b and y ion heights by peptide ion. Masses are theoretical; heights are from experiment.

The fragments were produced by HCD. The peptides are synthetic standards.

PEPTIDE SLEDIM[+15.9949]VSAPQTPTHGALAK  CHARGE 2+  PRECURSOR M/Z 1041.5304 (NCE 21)
```text
> 201.123, 3 [b2]
> 218.150, 7 [y2]
> 331.234, 5 [y3]
> 445.193, 10 [b4]
> 459.293, 11 [y5]
> 558.277, 10 [b5]
> 596.352, 3 [y6]
> 705.312, 14 [b6]
> 762.896, 13 [y15++]
> 794.452, 24 [y8]
> 804.381, 23 [b7]
> 819.438, 24 [y16++]
> 876.951, 13 [y17++]
> 891.413, 10 [b8]
> 895.500, 7 [y9]
> 932.959, 4 [b18++]
> 941.472, 15 [y18++]
> 962.450, 23 [b9]
> 968.478, 10 [b19++]
> 1120.611, 100 [y11]
> 1187.561, 3 [b11]
> 1191.648, 22 [y12]
> 1278.680, 44 [y13]
> 1288.609, 4 [b12]
> 1377.749, 14 [y14]
> 1524.784, 13 [y15]
> 1623.768, 4 [b15]
```

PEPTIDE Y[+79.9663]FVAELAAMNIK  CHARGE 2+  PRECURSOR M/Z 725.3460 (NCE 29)
```text
> 147.113, 6 [y1]
> 260.197, 2 [y2]
> 374.240, 15 [y3]
> 391.105, 59 [b2]
> 490.174, 31 [b3]
> 505.280, 15 [y4]
> 561.211, 7 [b4]
> 576.317, 24 [y5]
> 647.354, 36 [y6]
> 690.253, 7 [b5]
> 760.439, 35 [y7]
> 874.375, 2 [b7]
> 889.481, 48 [y8]
> 945.412, 2 [b8]
> 960.518, 100 [y9]
> 1059.587, 33 [y10]
```

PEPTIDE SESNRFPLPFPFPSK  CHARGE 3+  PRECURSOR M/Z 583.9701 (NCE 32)
```text
> 147.113, 5 [y1]
> 217.082, 20 [b2]
> 234.145, 5 [y2]
> 287.633, 4 [b5++]
> 288.163, 6 [y5++]
> 304.114, 1 [b3]
> 331.198, 91 [y3]
> 361.167, 15 [b6++]
> 409.693, 33 [b7++]
> 410.224, 13 [y7++]
> 466.235, 7 [b8++]
> 478.266, 11 [y4]
> 514.762, 5 [b9++]
> 574.258, 16 [b5]
> 575.319, 100 [y5]
> 721.326, 44 [b6]
> 723.898, 2 [y12++]
> 767.414, 19 [y13++]
> 818.379, 3 [b7]
> 819.440, 83 [y7]
> 931.463, 42 [b8]
> 1029.577, 3 [y9]
> 1175.584, 3 [b10]
```

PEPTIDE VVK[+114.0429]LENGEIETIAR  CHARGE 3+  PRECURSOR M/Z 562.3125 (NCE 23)
```text
> 175.119, 5 [y1]
> 199.144, 28 [b2]
> 230.648, 1 [y4++]
> 246.156, 11 [y2]
> 295.169, 3 [y5++]
> 342.208, 2 [b5++]
> 351.711, 17 [y6++]
> 359.240, 12 [y3]
> 399.229, 2 [b6++]
> 427.740, 3 [b7++]
> 441.282, 8 [b3]
> 460.288, 46 [y4]
> 492.261, 19 [b8++]
> 501.764, 2 [y9++]
> 548.803, 8 [b9++]
> 554.366, 3 [b4]
> 566.286, 2 [y10++]
> 589.330, 92 [y5]
> 613.325, 4 [b10++]
> 622.828, 7 [y11++]
> 663.849, 2 [b11++]
> 683.409, 6 [b5]
> 702.414, 58 [y6]
> 743.897, 100 [y12++]
> 793.431, 11 [y13++]
> 797.452, 4 [b6]
> 831.457, 7 [y7]
> 854.473, 6 [b7]
> 888.479, 9 [y8]
> 983.516, 42 [b8]
> 1002.521, 3 [y9]
> 1096.600, 6 [b9]
> 1131.564, 4 [y10]
```

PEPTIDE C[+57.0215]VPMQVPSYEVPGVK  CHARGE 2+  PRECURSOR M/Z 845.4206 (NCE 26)
```text
> 147.113, 1 [y1]
> 260.106, 21 [b2]
> 357.159, 26 [b3]
> 400.255, 17 [y4]
> 488.200, 2 [b4]
> 488.261, 1 [y9++]
> 499.324, 2 [y5]
> 601.824, 1 [y11++]
> 616.258, 5 [b5]
> 628.366, 1 [y6]
> 715.327, 14 [b6]
> 715.871, 100 [y13++]
> 878.462, 2 [y8]
> 975.515, 74 [y9]
> 1074.583, 15 [y10]
> 1202.642, 7 [y11]
> 1333.682, 2 [y12]
> 1430.735, 25 [y13]
```

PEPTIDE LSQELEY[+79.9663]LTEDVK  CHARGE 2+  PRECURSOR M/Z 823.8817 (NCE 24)
```text
> 147.113, 21 [y1]
> 201.123, 10 [b2]
> 246.181, 26 [y2]
> 329.182, 11 [b3]
> 361.208, 21 [y3]
> 458.225, 57 [b4]
> 490.251, 17 [y4]
> 571.309, 21 [b5]
> 591.298, 37 [y5]
> 595.273, 4 [y9++]
> 659.794, 5 [y10++]
> 700.351, 14 [b6]
> 704.383, 35 [y6]
> 723.824, 68 [y11++]
> 767.340, 55 [y12++]
> 943.381, 14 [b7]
> 947.412, 62 [y7]
> 1056.465, 15 [b8]
> 1076.455, 87 [y8]
> 1157.513, 4 [b9]
> 1189.539, 100 [y9]
> 1318.581, 33 [y10]
> 1401.582, 11 [b11]
```

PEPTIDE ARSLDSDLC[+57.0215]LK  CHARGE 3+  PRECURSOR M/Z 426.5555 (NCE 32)
```text
> 147.113, 44 [y1]
> 158.092, 2 [b3++]
> 228.146, 25 [b2]
> 260.197, 46 [y2]
> 267.159, 6 [y4++]
> 272.148, 5 [b5++]
> 315.178, 53 [b3]
> 315.664, 4 [b6++]
> 373.177, 1 [b7++]
> 420.228, 100 [y3]
> 428.262, 63 [b4]
> 533.312, 82 [y4]
> 543.289, 97 [b5]
> 630.321, 22 [b6]
> 648.339, 40 [y5]
> 735.371, 24 [y6]
> 745.348, 44 [b7]
> 850.398, 4 [y7]
> 858.432, 1 [b8]
```

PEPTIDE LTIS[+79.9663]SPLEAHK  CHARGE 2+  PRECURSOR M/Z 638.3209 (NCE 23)
```text
> 147.113, 43 [y1]
> 215.139, 61 [b2]
> 284.172, 36 [y2]
> 355.209, 48 [y3]
> 474.713, 15 [y8++]
> 531.255, 67 [y9++]
> 565.268, 16 [b10++]
> 581.779, 83 [y10++]
> 694.388, 100 [y6]
> 781.420, 69 [y7]
> 948.419, 87 [y8]
> 1061.503, 40 [y9]
> 1129.529, 15 [b10]
```

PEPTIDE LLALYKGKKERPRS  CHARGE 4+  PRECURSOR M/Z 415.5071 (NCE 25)
```text
> 227.175, 5 [b2]
> 416.911, 7 [y10+++]
> 454.605, 10 [y11+++]
> 478.284, 100 [y12+++]
> 479.283, 8 [y8++]
> 515.979, 41 [y13+++]
> 543.331, 5 [y9++]
> 624.862, 8 [y10++]
> 681.404, 2 [y11++]
```

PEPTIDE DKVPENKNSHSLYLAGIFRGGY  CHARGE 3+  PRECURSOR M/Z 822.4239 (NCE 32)
```text
> 182.081, 28 [y1]
> 244.129, 79 [b2]
> 285.150, 36 [b5++]
> 296.124, 6 [y3]
> 343.198, 98 [b3]
> 452.225, 6 [y4]
> 575.286, 3 [b10++]
> 599.294, 11 [y5]
> 618.802, 6 [b11++]
> 675.344, 7 [b12++]
> 712.378, 6 [y6]
> 727.383, 2 [y13++]
> 756.876, 9 [b13++]
> 769.399, 49 [y7]
> 811.431, 2 [b7]
> 840.436, 59 [y8]
> 848.936, 5 [b15++]
> 891.968, 2 [y16++]
> 948.989, 9 [y17++]
> 953.520, 36 [y9]
> 1013.511, 7 [y18++]
> 1062.037, 100 [y19++]
> 1111.571, 9 [y20++]
> 1116.584, 28 [y10]
> 1175.619, 3 [y21++]
> 1316.700, 10 [y12]
```